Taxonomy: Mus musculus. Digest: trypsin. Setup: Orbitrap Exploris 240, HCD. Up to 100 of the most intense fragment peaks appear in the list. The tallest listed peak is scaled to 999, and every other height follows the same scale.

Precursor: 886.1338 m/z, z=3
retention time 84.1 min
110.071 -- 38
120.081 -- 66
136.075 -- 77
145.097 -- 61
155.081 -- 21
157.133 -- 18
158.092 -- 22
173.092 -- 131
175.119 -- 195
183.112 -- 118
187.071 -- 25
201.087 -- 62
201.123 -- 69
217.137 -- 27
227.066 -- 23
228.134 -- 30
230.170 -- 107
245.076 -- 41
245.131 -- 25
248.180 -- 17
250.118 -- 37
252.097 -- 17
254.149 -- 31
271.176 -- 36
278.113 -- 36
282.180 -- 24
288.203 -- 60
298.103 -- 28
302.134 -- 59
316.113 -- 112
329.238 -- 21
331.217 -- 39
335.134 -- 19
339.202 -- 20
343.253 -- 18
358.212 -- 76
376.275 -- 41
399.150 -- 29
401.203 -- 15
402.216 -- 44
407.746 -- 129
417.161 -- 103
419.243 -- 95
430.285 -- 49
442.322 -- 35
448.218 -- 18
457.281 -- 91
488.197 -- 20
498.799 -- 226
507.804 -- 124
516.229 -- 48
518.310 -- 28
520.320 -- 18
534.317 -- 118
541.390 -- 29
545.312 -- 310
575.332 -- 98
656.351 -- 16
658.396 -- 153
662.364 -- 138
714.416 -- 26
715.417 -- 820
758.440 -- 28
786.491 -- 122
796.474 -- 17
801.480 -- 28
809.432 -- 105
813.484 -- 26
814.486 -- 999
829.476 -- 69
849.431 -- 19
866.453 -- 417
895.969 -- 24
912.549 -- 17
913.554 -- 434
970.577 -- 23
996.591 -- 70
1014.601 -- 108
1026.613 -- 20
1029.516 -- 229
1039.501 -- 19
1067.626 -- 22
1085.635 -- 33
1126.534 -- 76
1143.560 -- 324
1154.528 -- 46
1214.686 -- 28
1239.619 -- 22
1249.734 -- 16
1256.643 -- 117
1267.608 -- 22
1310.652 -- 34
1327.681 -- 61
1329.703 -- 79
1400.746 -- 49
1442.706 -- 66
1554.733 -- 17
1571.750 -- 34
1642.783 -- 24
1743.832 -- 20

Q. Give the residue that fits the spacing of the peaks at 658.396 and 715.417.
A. Gap: 57.021 | Match: glycine (G) | Residue mass: 57.021

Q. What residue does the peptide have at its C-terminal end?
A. Arginine, i.e. R.

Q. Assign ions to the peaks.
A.
| m/z | ion |
|---|---|
| 175.119 | y1+ |
| 288.203 | y2+ |
| 419.243 | y3+ |
| 518.310 | y4+ |
| 575.332 | y5+ |
| 662.364 | y6+ |
| 809.432 | y7+ |
| 866.453 | y8+ |
| 1029.516 | y9+ |
| 1143.560 | y10+ |
| 1256.643 | y11+ |
| 1327.681 | y12+ |
| 1442.706 | y13+ |
| 1571.750 | y14+ |
| 1642.783 | y15+ |
| 1743.832 | y16+ |
| 331.217 | b1+ |
| 430.285 | b2+ |
| 545.312 | b3+ |
| 658.396 | b4+ |
| 715.417 | b5+ |
| 814.486 | b6+ |
| 913.554 | b7+ |
| 1014.601 | b8+ |
| 1085.635 | b9+ |
| 1214.686 | b10+ |
| 1329.703 | b11+ |
| 1400.746 | b12+ |
| 158.092 | y1-NH3+ |
| 271.176 | y2-NH3+ |
| 402.216 | y3-NH3+ |
| 849.431 | y8-NH3+ |
| 1126.534 | y10-NH3+ |
| 1239.619 | y11-NH3+ |
| 1310.652 | y12-NH3+ |
| 1554.733 | y14-NH3+ |
| 796.474 | b6-H2O+ |
| 996.591 | b8-H2O+ |
| 1067.626 | b9-H2O+ |
| 786.491 | a6+ |
| 145.097 | int(TA-CO) |
| 155.081 | int(TA-H2O) |
| 173.092 | int(TA) |
| 183.112 | int(VT-H2O) |
| 187.071 | int(DA) |
| 201.087 | int(AE) |
| 201.123 | int(VT) |
| 217.137 | int(ML-CO) |
| 227.066 | int(ED-H2O) |
| 228.134 | int(LN) |
| 245.076 | int(ED) |
| 245.131 | int(ML) |
| 250.118 | int(NY-CO) |
| 278.113 | int(NY) |
| 298.103 | int(AED-H2O) |
| 302.134 | int(TAE) |
| 316.113 | int(AED) |
| 335.134 | int(NYG) |
| 401.203 | int(VTAE) |
| 417.161 | int(TAED) |
| 448.218 | int(LNYG) |
| 120.081 | F immonium |
| 136.075 | Y immonium |
| 230.170 | tag ion |

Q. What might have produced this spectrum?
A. (+229.16)-TVDIGVVTAEDALNYGFSGVMLR
ID confidence: 0.99
Not ruled out: none close

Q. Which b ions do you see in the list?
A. b1, b2, b3, b4, b5, b6, b7, b8, b9, b10, b11 and b12.

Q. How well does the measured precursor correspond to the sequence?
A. +0.6 ppm, based on a calculated m/z of 886.1333.

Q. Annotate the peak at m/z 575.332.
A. The annotation at m/z 575.332 is y5+, which stands for the last 5 residues (GVMLR), charge 1+.

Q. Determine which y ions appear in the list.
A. y1, y2, y3, y4, y5, y6, y7, y8, y9, y10, y11, y12, y13, y14, y15 and y16.